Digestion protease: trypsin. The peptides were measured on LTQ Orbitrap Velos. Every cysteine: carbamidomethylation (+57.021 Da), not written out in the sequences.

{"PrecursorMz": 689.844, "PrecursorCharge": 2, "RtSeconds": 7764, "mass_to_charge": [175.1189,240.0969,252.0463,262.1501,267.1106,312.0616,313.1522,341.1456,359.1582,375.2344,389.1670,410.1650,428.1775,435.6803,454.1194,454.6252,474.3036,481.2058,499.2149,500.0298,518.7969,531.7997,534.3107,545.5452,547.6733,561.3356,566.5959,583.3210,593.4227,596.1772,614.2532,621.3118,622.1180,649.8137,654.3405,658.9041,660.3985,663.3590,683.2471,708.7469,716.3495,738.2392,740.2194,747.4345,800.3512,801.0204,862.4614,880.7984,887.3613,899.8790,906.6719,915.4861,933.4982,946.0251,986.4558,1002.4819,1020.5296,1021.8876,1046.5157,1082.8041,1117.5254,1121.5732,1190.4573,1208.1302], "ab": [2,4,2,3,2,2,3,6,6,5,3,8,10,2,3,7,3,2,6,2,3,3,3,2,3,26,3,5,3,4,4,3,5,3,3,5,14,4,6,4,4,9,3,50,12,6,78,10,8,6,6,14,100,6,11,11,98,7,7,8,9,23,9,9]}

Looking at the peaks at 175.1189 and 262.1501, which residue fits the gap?
It works out to 87.0312, which fits serine (S) (residue mass 87.0320).

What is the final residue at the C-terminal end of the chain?
Residue: arginine (R).

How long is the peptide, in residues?
Its length is 13 residues.

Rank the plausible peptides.
(ac)-TNTSADSVSVISR, high

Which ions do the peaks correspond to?
ion	m/z
y1	175.1189
y2	262.1501
y3	375.2344
y4	474.3036
y5	561.3356
y6	660.3985
y7	747.4345
y8	862.4614
y9	933.4982
y10	1020.5296
y11	1121.5732
b3	359.1582
b11	1117.5254
y9-H2O	915.4861
b2-H2O	240.0969
b3-H2O	341.1456
b4-H2O	428.1775
b5-H2O	499.2149
int(DSVS)	389.1670

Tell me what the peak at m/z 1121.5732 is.
m/z 1121.5732 is labelled y11, which refers to the last 11 residues (TSADSVSVISR), charge 1+.

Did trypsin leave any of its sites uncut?
No, none.

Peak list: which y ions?
y1, y2, y3, y4, y5, y6, y7, y8, y9, y10 and y11.